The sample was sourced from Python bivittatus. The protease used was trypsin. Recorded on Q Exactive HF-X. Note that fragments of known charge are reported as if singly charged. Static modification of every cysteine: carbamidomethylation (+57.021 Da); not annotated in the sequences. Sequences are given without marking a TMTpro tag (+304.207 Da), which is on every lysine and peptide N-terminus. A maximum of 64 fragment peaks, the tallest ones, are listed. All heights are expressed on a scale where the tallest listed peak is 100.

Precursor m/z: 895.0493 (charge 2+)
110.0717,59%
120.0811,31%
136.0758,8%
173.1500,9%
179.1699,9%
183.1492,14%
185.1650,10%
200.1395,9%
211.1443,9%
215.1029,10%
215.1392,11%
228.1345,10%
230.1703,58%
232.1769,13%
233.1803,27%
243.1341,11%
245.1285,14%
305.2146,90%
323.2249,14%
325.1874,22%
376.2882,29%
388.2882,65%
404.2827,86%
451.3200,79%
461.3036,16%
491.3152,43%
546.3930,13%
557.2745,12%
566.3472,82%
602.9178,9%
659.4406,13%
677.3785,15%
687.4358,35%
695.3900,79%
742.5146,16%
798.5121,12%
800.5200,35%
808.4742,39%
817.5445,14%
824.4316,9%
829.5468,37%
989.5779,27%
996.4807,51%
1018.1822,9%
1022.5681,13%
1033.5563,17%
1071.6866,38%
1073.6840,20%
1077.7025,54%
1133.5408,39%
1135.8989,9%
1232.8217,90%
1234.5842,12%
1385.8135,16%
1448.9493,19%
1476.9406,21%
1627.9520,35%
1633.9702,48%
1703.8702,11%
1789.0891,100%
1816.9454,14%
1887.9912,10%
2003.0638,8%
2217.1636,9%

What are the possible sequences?
VSPVLKPFFF
Reliability: 99%

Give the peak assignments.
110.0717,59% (unassigned)
120.0811,31% (imm. F)
136.0758,8% (unassigned)
173.1500,9% (unassigned)
179.1699,9% (unassigned)
183.1492,14% (unassigned)
185.1650,10% (unassigned)
200.1395,9% (unassigned)
211.1443,9% (unassigned)
215.1029,10% (unassigned)
215.1392,11% (unassigned)
228.1345,10% (unassigned)
230.1703,58% (unassigned)
232.1769,13% (unassigned)
233.1803,27% (unassigned)
243.1341,11% (unassigned)
245.1285,14% (unassigned)
305.2146,90% (intact tag)
323.2249,14% (unassigned)
325.1874,22% (unassigned)
376.2882,29% (a1)
388.2882,65% (unassigned)
404.2827,86% (b1)
451.3200,79% (unassigned)
461.3036,16% (unassigned)
491.3152,43% (b2)
546.3930,13% (unassigned)
557.2745,12% (y4)
566.3472,82% (unassigned)
602.9178,9% (unassigned)
659.4406,13% (a4)
677.3785,15% (unassigned)
687.4358,35% (b4)
695.3900,79% (unassigned)
742.5146,16% (internal PVLK)
798.5121,12% (unassigned)
800.5200,35% (b5)
808.4742,39% (unassigned)
817.5445,14% (unassigned)
824.4316,9% (unassigned)
829.5468,37% (unassigned)
989.5779,27% (y5)
996.4807,51% (unassigned)
1018.1822,9% (unassigned)
1022.5681,13% (unassigned)
1033.5563,17% (unassigned)
1071.6866,38% (unassigned)
1073.6840,20% (unassigned)
1077.7025,54% (unassigned)
1133.5408,39% (unassigned)
1135.8989,9% (unassigned)
1232.8217,90% (b6)
1234.5842,12% (unassigned)
1385.8135,16% (y9)
1448.9493,19% (a8)
1476.9406,21% (b8)
1627.9520,35% (unassigned)
1633.9702,48% (unassigned)
1703.8702,11% (unassigned)
1789.0891,100% (precursor)
1816.9454,14% (unassigned)
1887.9912,10% (unassigned)
2003.0638,8% (unassigned)
2217.1636,9% (unassigned)